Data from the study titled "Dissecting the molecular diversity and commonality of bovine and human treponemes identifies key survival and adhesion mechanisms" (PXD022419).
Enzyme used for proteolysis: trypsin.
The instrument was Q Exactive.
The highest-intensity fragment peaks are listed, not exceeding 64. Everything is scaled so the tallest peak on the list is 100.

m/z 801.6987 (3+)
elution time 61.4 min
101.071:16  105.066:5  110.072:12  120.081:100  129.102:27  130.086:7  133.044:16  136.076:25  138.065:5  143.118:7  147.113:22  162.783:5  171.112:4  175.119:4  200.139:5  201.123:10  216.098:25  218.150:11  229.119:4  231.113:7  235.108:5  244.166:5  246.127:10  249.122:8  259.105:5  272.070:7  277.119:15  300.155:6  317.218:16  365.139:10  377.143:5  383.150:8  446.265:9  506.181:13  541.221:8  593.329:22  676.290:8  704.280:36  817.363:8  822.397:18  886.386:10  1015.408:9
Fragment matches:
y1 +K	147.113
y2 +A	218.150
y3 +V	317.218
y4 +E	446.265
y5 +F	593.329
y7 +ND	822.397
b3 +NMH	383.150
b5 +TG	541.221
b6 +Y	704.280
b7 +L	817.363
y1-18	129.102
y1-17	130.086
y2-18	200.139
y2-17	201.123
b3-18	365.139
b8-18	886.386
a6	676.290
VA-28 internal	143.118
VA internal	171.112
SQ internal	216.098
EV internal	229.119
FE-28 internal	249.122
FE internal	277.119
EVA internal	300.155
NDF internal	377.143
immonium Q	101.071
immonium H	110.072
immonium F	120.081
immonium C(cam)	133.044
immonium Y	136.076
Peptide: NMHTGYLSQFEC(+57.02)INDFEVAK
Probability: 99%
Modifications: carbamidomethylation on C12
Chemical formula: C105H155N27O34S2
Backbone bonds with an ion: 10 of 19
Protein: N-acetyltransferase domain-containing protein (FUT82_12740, A0A0B7GXI5)
Residues: 85-104